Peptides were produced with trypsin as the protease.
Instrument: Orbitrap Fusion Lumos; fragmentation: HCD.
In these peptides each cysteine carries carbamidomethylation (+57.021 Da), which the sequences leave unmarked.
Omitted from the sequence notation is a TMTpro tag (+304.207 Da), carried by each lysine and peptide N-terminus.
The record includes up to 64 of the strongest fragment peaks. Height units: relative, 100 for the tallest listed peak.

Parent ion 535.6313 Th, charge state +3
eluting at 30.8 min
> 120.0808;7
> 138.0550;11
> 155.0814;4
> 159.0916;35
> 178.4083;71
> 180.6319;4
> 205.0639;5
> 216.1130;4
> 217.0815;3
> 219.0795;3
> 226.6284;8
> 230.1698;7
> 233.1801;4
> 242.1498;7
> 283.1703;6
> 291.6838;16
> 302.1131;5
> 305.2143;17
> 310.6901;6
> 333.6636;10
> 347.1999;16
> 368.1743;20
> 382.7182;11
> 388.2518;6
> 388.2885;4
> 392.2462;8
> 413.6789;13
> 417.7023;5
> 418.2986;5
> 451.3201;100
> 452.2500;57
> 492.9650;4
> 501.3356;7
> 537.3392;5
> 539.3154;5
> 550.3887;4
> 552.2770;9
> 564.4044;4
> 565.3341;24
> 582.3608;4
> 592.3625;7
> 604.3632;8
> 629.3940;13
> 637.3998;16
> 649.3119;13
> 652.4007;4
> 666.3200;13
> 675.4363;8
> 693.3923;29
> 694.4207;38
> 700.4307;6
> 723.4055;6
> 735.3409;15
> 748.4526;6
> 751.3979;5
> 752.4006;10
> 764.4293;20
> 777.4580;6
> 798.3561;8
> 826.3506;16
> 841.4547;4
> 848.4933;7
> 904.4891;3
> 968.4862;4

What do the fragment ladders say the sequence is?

The precursor m/z of 535.6313 at charge 3+ translates to a neutral mass of 1603.872 Da.

In the y series, reading runs from the C-terminus and begins at water plus a proton (19.018):
y1 451.3201: +432.3023 = K(+304.21)
y2 637.3998: +186.0797 = W
y3 694.4207: +57.0209 = G
y4 841.4547: +147.0340 = M(+15.99)
Taking the last y ion from MH+ leaves 763.42 = a stretch that the mass alone does not identify

In the b series, reading runs from the N-terminus and begins at a proton (1.007):
b1 452.2500: +451.2427 = M(+15.99) with the terminal +304.21
b2 565.3341: +113.0841 = L/I
b3 693.3923: +128.0582 = Q
b4 764.4293: +71.0370 = A
b6 968.4862: +204.0569 = a gap that fits G + M(+15.99) (order open)
MH+ minus water minus the last b ion: 618.38 = a gap that fits K(+304.21) + W (order open)

M[Oxidation]LQAM[Oxidation]GWK, calculated mass 1603.871 Da, is the peptide that was matched. Telling L from I takes more than these masses.

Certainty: 0.99
Labelled peaks: W immonium at 159.0916; internal-M[Oxidation]G at 205.0639; internal-AM[Oxidation] at 219.0795; internal-LQ at 242.1498; whole tag at 305.2143; y2-NH3^2 at 310.6901; y1 at 451.3201; b1 at 452.2500; b2-CH4SO at 501.3356; a2 at 537.3392; b2 at 565.3341; b3-CH4SO at 629.3940; y2 at 637.3998; b3 at 693.3923; y3 at 694.4207; b4-CH4SO at 700.4307; b4 at 764.4293; y4-CH4SO at 777.4580; y4 at 841.4547; y5-CH4SO at 848.4933; b6-CH4SO at 904.4891; b6 at 968.4862